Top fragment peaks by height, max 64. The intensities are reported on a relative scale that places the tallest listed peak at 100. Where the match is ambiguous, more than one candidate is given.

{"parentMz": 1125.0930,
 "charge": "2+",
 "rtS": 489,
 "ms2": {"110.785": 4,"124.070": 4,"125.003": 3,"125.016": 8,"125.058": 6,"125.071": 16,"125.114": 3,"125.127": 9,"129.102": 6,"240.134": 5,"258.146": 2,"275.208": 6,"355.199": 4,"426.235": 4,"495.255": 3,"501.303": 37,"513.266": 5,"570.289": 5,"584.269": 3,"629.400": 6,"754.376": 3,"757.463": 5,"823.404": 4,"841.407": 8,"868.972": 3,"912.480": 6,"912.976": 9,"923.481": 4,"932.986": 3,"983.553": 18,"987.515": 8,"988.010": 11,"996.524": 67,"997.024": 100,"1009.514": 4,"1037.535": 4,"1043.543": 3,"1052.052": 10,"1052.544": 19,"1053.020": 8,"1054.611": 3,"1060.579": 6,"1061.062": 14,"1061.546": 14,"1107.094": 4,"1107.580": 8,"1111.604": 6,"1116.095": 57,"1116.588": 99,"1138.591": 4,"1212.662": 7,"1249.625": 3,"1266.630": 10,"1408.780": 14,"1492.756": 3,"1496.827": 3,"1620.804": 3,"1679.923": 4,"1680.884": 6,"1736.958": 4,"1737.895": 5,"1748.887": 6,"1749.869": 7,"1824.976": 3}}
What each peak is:
| m/z | ion |
|---|---|
| 129.10 | y1-H2O |
| 240.13 | b2-H2O |
| 258.15 | b2 |
| 275.21 | y2 |
| 355.20 | b3 |
| 426.24 | b4 |
| 495.26 | b5-H2O |
| 501.30 | y4 |
| 513.27 | b5 |
| 570.29 | b6 |
| 629.40 | y5 |
| 754.38 | b8 |
| 757.46 | y6 |
| 823.40 | b9-H2O |
| 841.41 | b9 |
| 868.97 | y17 2+ |
| 912.48 | y18 2+ |
| 912.98 | y18 2+ 13C |
| 923.48 | b19 2+ |
| 983.55 | y8 |
| 987.52 | y20-H2O 2+ |
| 988.01 | b20 2+ |
| 996.52 | y20 2+ |
| 997.02 | y20 2+ 13C |
| 1037.54 | b11 |
| 1043.54 | b21-NH3 2+ |
| 1052.05 | b21 2+ |
| 1052.54 | b21 2+ 13C |
| 1060.58 | y21 2+ |
| 1111.60 | y10 |
| 1116.10 | prec-H2O 2+ |
| 1116.59 | prec-NH3 2+ |
| 1138.59 | b12 |
| 1212.66 | y11 |
| 1249.63 | b14-NH3 |
| 1266.63 | b14 |
| 1408.78 | y13 |
| 1492.76 | b16 |
| 1620.80 | b17 |
| 1679.92 | y16 |
| 1748.89 | b18 |
Possible peptides:
- EKPASGPSSPVTGAPEQKPEKK (99%)
Elemental formula: C97H161N27O34
Calculated mass: 2248.1699 Da
Mass error: +0.7 ppm
Explained intensity: 81%
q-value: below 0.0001
Protein match: Dihydrolipoyllysine-residue succinyltransferase (Amuc_1692, B2UM66)
Residues: 93-114
Order not fixed by the main ion series: P7-S8, P10-V11, G13-A14, P15-E16

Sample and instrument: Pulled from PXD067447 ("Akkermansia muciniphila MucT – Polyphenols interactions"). Organism(s): Akkermansia muciniphila ATCC BAA-835. Experimental condition: strain: MucT (ATCC BAA-835); material: cells; medium: basal medium; treatment: vehicle control; time: 12 h. The protease used was trypsin. The instrument in this experiment was Orbitrap Exploris 480; ions were fragmented by HCD.